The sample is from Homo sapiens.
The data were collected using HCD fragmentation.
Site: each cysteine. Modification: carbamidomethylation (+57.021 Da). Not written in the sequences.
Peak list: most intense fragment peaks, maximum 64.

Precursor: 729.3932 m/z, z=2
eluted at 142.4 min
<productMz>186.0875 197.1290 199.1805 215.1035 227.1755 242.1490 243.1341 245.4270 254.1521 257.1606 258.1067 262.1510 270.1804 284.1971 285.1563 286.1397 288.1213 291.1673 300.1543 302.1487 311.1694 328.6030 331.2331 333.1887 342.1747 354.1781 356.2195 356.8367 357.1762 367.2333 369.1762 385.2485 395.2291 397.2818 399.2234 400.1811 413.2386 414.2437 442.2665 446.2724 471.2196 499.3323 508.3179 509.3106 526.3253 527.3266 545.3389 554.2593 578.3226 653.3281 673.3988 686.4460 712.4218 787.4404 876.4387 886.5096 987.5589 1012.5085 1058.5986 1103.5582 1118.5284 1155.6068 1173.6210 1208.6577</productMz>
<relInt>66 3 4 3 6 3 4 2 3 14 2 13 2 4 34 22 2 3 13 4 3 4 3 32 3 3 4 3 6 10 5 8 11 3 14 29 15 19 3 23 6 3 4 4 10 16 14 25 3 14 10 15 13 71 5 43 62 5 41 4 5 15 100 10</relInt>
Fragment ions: 262.1510 y2+ +SR, 333.1887 y3+ +A, 446.2724 y4+ +L, 545.3389 y5+ +V, 673.3988 y6+ +Q, 787.4404 y7+ +N, 886.5096 y8+ +V, 987.5589 y9+ +T, 1058.5986 y10+ +A, 1173.6210 y11+ +D, 186.0875 b2+ +(+43.01)-AA, 285.1563 b3+ +V, 400.1811 b4+ +D, 471.2196 b5+ +A, 1012.5085 b10+, 527.3266 y5-H2O+, 1155.6068 y11-H2O+, 554.2593 b6-H2O+, 653.3281 b7-H2O+, 257.1606 a3+, 215.1035 int VD, 284.1971 int VLA, 286.1397 int AVD, 288.1213 int DAT, 342.1747 int VNQ, 357.1762 int AVDA
Shortlist:
- (+43.01)-AAVDATVNQVLASR - 0.99
Elemental formula: C60H104N20O22
Monoisotopic mass: 1456.7634 Da
Explained intensity: 74%
Bonds covered: 11 of 13
Taxon: Homo sapiens
Measured neutral mass: 1456.772 Da